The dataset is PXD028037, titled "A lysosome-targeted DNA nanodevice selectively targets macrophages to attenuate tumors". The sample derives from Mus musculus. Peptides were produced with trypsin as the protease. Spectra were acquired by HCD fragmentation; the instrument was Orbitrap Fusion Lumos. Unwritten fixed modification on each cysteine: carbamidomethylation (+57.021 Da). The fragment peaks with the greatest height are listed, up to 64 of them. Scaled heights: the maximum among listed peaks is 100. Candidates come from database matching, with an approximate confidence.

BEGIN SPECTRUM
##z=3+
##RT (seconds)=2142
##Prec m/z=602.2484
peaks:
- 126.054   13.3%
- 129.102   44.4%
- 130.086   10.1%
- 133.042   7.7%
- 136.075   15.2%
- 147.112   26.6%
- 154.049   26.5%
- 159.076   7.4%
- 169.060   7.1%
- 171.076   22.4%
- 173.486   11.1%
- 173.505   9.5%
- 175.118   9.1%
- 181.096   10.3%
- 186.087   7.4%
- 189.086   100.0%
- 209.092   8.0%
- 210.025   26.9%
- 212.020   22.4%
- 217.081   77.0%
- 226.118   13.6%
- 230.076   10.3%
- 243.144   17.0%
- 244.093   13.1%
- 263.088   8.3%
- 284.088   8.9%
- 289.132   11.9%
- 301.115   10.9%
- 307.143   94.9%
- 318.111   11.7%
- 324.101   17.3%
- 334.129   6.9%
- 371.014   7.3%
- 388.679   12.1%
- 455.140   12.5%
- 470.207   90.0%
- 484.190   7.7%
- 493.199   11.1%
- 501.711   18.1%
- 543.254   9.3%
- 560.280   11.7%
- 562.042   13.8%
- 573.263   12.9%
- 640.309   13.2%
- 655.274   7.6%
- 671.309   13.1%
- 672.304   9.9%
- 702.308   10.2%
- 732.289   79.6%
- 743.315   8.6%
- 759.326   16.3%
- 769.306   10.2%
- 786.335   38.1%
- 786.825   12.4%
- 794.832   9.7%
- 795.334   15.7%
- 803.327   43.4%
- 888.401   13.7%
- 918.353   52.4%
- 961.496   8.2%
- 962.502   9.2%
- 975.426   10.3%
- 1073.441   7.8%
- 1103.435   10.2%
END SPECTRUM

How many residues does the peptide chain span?
15 residues in total.

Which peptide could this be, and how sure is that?
SENKNEGQDAMMYCK (prob. 99%)

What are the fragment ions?
a2 = 189.086, y2 = 307.143, y3 = 470.207, y5 = 732.289, b2 = 217.081, y7 = 918.353, y1-H2O = 129.102, y6 = 803.327, y1 = 147.112, b9^2 = 501.711, YC internal = 324.101, NK internal = 243.144, b7 = 759.326, y13^2+i = 795.334, imm Y = 136.075, EN internal = 244.093, b5 = 573.263, MYC internal = 455.140, y2-H2O = 289.132, DAM internal = 318.111, b9-NH3^2 = 493.199, NEG internal = 301.115, y9 = 1103.435, b6 = 702.308, y1-NH3 = 130.086, y13^2 = 794.832, MM internal = 263.088, b10 = 1073.441, imm C(cam) = 133.042, GQ internal = 186.087

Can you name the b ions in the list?
b2, b5, b6, b7, b9 and b10.

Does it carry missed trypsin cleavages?
The number of missed sites is 1: after K4.

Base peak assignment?
m/z 189.086 represents a2, namely the first 2 residues (SE), charge 1+, minus CO.

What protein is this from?
Neuroplastin (Nptn, P97300), residues 245 to 259.